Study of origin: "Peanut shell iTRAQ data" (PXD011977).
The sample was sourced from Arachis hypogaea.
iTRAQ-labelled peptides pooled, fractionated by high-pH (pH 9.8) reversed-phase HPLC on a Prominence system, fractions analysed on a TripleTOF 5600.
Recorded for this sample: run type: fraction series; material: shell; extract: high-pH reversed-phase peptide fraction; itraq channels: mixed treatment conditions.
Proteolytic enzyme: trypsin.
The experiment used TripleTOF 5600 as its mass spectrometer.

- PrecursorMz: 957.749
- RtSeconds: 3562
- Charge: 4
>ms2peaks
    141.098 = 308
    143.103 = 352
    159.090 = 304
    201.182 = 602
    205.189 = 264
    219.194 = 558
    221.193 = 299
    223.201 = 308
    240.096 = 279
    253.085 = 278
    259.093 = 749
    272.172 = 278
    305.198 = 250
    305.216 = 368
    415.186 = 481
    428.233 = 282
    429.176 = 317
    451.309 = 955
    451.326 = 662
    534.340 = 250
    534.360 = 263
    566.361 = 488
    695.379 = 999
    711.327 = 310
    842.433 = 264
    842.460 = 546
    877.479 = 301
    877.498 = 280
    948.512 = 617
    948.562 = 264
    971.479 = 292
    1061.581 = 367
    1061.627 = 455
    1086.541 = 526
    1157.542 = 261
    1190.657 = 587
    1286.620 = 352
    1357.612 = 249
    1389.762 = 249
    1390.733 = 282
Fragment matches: 159.090 (imm W), 305.216 (whole tag), 415.186 (internal IDDA), 428.233 (internal IQW), 429.176 (internal DANQ), 451.326 (y1+), 534.360 (b2+), 695.379 (y3+), 842.460 (y4+), 877.498 (b5+), 948.512 (b6+), 1061.627 (b7+), 1086.541 (y6+), 1157.542 (y7+), 1190.657 (b8+), 1286.620 (y8+), 1389.762 (b10+)
Possible identities:
1. TK(+304.21)IDDAIEQAIQWLDANQLAEADEFEDK(+304.21) (confidence 90%)
PTMs: an iTRAQ 8-plex tag on K2 and an iTRAQ 8-plex tag on K28
Intensity explained: 47%
Cleavages seen: 12 of 27
Protein match: Heat shock cognate 70 kDa protein (Ahy_A04g017187, A0A445DA98)
Residues: 533-560
Species: Arachis hypogaea
Order not shown by the fragments: T1-K2, I3-D5, Q9-A10, I11-A20, D23-E24, E26-D27